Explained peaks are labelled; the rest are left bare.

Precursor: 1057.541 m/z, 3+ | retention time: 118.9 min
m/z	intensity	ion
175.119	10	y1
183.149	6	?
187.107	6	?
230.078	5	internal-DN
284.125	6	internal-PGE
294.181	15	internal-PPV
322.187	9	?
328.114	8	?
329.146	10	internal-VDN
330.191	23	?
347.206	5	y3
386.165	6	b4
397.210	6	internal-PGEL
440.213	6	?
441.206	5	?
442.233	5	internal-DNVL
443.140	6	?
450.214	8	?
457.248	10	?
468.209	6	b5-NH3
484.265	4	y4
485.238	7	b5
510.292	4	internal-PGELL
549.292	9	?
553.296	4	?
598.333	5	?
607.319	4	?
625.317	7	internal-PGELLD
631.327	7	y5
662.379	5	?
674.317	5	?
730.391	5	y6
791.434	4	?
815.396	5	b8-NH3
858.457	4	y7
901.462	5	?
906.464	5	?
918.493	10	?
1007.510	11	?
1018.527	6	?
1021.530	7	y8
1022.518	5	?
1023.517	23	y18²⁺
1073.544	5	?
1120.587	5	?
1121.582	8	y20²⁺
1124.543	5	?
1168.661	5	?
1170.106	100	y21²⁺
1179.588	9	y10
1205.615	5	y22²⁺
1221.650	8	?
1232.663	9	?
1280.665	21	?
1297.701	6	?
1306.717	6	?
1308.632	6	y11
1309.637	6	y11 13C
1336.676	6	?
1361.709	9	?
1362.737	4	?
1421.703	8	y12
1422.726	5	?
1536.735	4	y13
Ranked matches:
1. GVDNVLYAPPVPGELLDIESAYQVFHATR | near certain
PTMs: none
Monoisotopic mass: 3169.6084 Da
Intensity explained: 53%
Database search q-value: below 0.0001
From protein: Phenolphthiocerol/phthiocerol polyketide synthase subunit B (ppsB, P9WQE5)
Position in protein: 1007-1035
Stretches of unproven order: G1-N4, L6-Y7, P10-V11, P12-L16, S20-A21, A27-T28
Apparently also in the isolation window: VVDPDDIETLQDLIVGAM(ox)R (2+), giving y4 450.214, y9 1018.527, y11 1232.663, y12 1361.709

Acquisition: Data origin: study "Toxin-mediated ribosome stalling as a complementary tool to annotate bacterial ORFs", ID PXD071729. This sample is of Mycobacterium tuberculosis H37Rv origin. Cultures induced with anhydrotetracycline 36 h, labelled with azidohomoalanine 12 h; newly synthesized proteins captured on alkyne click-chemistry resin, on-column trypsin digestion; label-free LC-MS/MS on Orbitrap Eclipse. The proteins had been digested by trypsin. Recorded on Orbitrap Eclipse.